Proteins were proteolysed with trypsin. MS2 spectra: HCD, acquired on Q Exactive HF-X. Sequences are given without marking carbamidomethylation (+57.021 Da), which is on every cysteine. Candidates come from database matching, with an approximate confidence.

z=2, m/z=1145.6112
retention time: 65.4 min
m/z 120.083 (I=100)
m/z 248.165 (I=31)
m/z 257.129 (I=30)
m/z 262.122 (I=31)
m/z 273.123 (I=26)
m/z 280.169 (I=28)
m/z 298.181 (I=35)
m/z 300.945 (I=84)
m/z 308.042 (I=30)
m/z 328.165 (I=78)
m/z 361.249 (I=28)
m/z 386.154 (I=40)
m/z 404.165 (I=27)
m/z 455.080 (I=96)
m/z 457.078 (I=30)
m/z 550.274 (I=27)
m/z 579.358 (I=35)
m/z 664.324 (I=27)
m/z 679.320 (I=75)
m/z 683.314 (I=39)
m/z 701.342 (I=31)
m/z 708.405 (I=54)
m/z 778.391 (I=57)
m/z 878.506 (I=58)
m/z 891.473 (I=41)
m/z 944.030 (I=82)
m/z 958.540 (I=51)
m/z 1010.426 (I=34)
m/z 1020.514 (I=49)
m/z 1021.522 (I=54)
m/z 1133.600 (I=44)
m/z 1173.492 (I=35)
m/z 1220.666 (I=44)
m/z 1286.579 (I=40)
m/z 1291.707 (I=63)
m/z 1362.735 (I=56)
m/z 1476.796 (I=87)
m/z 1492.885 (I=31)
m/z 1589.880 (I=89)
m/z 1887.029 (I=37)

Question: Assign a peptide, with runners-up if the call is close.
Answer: AGGSMPTVLNAANEVAVEAFLTK
Match probability: 99%
Not ruled out: none

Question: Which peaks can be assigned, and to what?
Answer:
m/z 120.083: immonium F
m/z 1589.880: y15
m/z 1476.796: y14
m/z 944.030: y18^2+
m/z 1291.707: y12
m/z 878.506: y8
m/z 1362.735: y13
m/z 708.405: y6
m/z 1220.666: y11
m/z 386.154: b5-H2O
m/z 1887.029: y18
m/z 298.181: PTV internal
m/z 579.358: y5
m/z 701.342: b8
m/z 248.165: y2
m/z 257.129: NAA internal
m/z 361.249: y3
m/z 280.169: PTV-H2O internal
m/z 404.165: b5
m/z 273.123: b4

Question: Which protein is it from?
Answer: 1-deoxy-D-xylulose 5-phosphate reductoisomerase (dxr, A0A2X0S552, Brochothrix thermosphacta), residues 313 to 335.

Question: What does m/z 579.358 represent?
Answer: The ion at m/z 579.358 is y5, corresponding to the last 5 residues (AFLTK), charge 1+.

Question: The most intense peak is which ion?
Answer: The peak at m/z 120.083 comes from immonium F, that is, the immonium ion of phenylalanine.

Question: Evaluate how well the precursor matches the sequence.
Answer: Theoretical m/z 1145.5910; mass error +17.6 ppm.